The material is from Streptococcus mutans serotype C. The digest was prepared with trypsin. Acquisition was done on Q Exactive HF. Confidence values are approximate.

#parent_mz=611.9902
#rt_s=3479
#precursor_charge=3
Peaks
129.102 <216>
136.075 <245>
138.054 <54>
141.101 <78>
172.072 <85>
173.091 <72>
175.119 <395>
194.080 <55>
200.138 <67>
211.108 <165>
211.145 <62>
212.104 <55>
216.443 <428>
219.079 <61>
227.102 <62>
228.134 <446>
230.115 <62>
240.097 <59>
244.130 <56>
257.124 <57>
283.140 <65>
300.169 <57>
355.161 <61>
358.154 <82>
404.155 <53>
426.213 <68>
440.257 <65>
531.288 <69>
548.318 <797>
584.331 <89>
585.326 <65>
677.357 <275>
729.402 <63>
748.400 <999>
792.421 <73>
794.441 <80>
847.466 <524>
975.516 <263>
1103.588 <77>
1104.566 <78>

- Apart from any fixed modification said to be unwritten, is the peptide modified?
  Yes - oxidation on M7.

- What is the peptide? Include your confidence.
  VQTAIAM[Oxidation]QQVAEPYIR
Probability correct: 99%

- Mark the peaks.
  - imm. Y, 136.075
- internal TA, 173.091
- y1, 175.119
- a2, 200.138
- b2-NH3, 211.108
- internal QT-H2O, 212.104
- internal AM[Oxidation], 219.079
- internal EP, 227.102
- b2, 228.134
- internal QT, 230.115
- internal QQ, 257.124
- y4-NH3, 531.288
- y4, 548.318
- b6, 584.331
- y5, 677.357
- y6, 748.400
- y7, 847.466
- y8, 975.516
- y9, 1103.588

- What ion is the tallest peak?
  At m/z 748.400: y6, corresponding to the last 6 residues (AEPYIR), charge 1+.

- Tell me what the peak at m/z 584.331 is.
  Ion b6 is the peak at m/z 584.331: the first 6 residues (VQTAIA), charge 1+.

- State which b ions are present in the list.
  b2 and b6.

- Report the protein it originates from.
  Uridylate kinase (pyrH, Q8DSY1), residues 101 to 116.